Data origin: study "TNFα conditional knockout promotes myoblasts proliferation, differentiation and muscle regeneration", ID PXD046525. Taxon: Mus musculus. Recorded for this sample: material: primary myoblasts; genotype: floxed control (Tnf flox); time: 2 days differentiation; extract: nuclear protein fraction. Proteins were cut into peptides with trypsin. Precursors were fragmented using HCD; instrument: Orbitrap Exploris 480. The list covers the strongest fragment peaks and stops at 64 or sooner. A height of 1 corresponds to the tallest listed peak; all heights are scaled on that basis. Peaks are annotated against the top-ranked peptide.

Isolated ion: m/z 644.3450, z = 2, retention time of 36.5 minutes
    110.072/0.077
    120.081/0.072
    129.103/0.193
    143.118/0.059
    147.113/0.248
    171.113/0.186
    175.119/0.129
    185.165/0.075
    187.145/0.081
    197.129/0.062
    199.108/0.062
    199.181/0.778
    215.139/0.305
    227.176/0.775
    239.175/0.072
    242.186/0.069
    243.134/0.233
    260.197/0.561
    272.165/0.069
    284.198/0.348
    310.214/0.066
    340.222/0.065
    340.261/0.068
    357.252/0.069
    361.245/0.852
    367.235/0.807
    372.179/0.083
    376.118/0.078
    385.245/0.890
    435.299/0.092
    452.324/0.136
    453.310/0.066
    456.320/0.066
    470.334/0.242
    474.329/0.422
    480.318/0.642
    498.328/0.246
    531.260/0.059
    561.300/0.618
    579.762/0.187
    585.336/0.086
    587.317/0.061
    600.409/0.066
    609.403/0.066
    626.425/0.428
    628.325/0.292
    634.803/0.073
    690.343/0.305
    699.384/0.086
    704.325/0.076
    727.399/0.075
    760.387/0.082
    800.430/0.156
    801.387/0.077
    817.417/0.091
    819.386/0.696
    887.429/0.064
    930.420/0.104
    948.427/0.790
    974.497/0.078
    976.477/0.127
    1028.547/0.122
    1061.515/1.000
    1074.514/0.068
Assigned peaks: {"175.119": "y1+ +R", "561.300": "y5+", "690.343": "y6+ +E", "819.386": "y7+ +E", "948.427": "y8+ +E", "1061.515": "y9+ +L", "531.260": "y9++", "227.176": "b2+ +LL", "340.261": "b3+ +L", "930.420": "y8-H2O+", "199.181": "a2+", "372.179": "internal-LEE"}
Interpretation: LLLEEEPTTSR, secure, 98%
Mods: none | Calculated mass: 1286.6718 Da | Error: +2.8 ppm | Bonds covered: 6 of 10 | Taxon: Mus musculus | Precursor neutral mass: 1286.675 Da | Stretches of unproven order: P7-S10